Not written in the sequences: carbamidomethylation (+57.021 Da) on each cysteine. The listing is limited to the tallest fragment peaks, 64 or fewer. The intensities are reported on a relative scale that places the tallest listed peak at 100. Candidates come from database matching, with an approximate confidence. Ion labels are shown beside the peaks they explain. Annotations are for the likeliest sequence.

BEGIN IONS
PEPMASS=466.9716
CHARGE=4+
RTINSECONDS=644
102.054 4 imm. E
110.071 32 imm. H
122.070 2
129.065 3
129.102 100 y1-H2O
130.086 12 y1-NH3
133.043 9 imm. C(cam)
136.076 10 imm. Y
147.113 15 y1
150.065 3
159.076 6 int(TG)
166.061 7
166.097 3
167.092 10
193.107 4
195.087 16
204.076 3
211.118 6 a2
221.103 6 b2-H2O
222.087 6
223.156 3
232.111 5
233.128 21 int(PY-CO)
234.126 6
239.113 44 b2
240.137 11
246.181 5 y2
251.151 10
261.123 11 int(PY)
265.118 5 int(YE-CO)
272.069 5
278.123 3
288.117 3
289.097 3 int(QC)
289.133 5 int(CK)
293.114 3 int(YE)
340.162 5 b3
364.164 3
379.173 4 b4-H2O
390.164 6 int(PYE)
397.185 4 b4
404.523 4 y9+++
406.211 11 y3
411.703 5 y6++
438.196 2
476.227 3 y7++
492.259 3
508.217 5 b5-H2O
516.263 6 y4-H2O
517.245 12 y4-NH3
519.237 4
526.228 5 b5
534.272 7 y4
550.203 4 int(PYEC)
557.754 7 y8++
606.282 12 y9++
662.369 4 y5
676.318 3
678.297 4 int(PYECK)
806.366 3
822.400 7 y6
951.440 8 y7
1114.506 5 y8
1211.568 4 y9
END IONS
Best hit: THTGEKPYECKQCVK
Confidence in the match: almost certain, 99%
Competing matches: none found
Modifications: only the fixed ones; Elemental formula: C78H125N23O26S2; Theoretical neutral mass: 1863.8608 Da; Precursor mass error: -1.9 ppm; Intensity explained: 78%; Observed mass: 1863.857 Da; Order taken from the database: T1-H2

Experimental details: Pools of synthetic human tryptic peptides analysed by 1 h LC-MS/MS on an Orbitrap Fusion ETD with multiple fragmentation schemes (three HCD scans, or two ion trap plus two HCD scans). How were the ions fragmented? By HCD. Sample: chemically synthesised peptides.